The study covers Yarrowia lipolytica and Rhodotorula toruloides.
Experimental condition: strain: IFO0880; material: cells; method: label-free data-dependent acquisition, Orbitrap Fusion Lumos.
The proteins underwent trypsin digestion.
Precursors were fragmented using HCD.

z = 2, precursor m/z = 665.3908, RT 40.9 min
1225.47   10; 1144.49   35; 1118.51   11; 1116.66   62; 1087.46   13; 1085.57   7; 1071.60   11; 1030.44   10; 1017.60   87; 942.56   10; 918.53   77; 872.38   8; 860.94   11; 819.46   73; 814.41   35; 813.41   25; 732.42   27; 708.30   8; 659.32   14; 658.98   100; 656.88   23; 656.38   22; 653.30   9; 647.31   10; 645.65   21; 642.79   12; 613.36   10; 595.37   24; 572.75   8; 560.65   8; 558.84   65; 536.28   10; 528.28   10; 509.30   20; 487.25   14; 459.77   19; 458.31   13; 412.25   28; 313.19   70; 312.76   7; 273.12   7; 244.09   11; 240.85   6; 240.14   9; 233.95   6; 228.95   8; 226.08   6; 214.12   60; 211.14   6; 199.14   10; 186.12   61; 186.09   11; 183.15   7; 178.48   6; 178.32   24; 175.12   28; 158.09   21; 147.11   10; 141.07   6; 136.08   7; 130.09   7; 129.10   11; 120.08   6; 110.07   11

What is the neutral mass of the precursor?
Computed: 1328.767 Da. Method: (m/z − 1.00728) × 2.

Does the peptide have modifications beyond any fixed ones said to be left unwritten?
No.

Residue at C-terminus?
Arginine, R.

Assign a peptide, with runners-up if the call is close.
NVVVVSHHGLLR [0.99]

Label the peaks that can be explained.
110.07: Imm-H
158.09: y1-NH3
175.12: y1
186.12: a2
199.14: int. VV
214.12: b2
313.19: b3
412.25: b4
458.31: y4
459.77: y8^2
509.30: y9^2
558.84: y10^2
595.37: y5
656.88: parent-NH3^2
732.42: y6
819.46: y7
918.53: y8
1017.60: y9
1116.66: y10

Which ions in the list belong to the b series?
b2, b3 and b4.

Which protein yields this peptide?
Histidine phosphatase superfamily (FGENESH: predicted gene_3.113, A0A0K3CF42, Rhodotorula toruloides), residues 333 to 344 (other genes whose proteins hold it: 2).

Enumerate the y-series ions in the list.
y1, y4, y5, y6, y7, y8, y9 and y10.